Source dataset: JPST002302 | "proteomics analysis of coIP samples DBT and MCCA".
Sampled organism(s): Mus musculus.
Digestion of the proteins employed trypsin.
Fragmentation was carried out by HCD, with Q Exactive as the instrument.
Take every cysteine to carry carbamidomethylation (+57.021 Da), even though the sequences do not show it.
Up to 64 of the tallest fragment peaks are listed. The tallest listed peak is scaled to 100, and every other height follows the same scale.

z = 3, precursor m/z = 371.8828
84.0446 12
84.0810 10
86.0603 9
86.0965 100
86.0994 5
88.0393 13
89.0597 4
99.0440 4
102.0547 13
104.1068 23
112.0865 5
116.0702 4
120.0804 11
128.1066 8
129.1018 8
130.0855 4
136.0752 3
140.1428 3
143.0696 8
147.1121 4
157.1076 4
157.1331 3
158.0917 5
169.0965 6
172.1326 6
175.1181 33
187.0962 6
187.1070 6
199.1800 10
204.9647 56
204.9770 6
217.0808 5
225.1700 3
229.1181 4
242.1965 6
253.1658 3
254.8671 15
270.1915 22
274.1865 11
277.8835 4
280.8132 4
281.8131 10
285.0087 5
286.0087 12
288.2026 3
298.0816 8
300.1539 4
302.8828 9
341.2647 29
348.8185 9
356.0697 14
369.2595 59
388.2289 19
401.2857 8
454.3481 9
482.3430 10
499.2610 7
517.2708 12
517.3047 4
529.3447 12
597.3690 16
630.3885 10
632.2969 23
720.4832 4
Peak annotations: imm(E-H2O) = 84.0446 | imm(L/I) = 86.0965 | imm(D) = 88.0393 | imm(E) = 102.0547 | imm(R-NH3) = 112.0865 | y1-H2O = 157.1076 | y1-NH3 = 158.0917 | y1 = 175.1181 | internal-LD = 229.1181 | a2 = 242.1965 | b2-NH3 = 253.1658 | b2 = 270.1915 | y2 = 274.1865 | a3 = 341.2647 | b3 = 369.2595 | y3 = 388.2289 | a4 = 454.3481 | b4 = 482.3430 | y4-H2O = 499.2610 | y4 = 517.2708 | b5 = 597.3690 | y5 = 632.2969
Matches:
1. RLVLDENVR 0.99
Chemical formula: C47H84N16O15
Organism: Mus musculus
Stretches of unproven order: R1-L2